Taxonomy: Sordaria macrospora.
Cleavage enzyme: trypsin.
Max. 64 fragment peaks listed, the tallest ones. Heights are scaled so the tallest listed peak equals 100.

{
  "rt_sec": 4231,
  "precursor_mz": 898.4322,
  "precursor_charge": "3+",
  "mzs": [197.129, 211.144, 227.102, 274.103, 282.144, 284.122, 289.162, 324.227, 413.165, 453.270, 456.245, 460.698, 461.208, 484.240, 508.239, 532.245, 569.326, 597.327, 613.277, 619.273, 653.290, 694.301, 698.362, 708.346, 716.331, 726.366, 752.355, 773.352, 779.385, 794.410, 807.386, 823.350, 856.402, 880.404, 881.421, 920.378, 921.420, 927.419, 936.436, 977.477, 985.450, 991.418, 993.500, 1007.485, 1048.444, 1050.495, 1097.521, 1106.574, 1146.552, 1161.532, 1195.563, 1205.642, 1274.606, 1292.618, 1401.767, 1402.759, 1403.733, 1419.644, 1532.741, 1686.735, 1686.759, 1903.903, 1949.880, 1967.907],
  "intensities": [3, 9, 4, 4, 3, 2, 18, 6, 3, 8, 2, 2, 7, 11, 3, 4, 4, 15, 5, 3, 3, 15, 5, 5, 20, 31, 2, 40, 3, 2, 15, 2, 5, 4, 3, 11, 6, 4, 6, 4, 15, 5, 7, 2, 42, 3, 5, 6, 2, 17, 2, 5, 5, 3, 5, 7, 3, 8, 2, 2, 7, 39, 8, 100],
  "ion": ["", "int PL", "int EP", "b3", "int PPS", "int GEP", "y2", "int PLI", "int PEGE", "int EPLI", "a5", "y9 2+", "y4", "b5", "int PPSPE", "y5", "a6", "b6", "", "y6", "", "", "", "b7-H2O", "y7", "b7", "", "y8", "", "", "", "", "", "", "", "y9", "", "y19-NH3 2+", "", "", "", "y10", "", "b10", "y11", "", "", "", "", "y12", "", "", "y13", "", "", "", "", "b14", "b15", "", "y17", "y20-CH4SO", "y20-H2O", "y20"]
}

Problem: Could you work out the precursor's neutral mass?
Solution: Using (m/z − 1.00728) × 3, the mass is 2692.275 Da.

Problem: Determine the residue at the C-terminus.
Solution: That is arginine (R).

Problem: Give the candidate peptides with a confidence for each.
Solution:
* SGEPLIEPPSPEGEILGAM[+15.9949]GPSAGDNR 0.99
Further peaks fit a co-eluting peptide: KSQIFSTAADNQPVVLIQVYEGER (3+, m/z 898.14): y5 653.290, y6 752.355, y8 993.500, y9 1106.574, y10 1205.642, y12 1401.767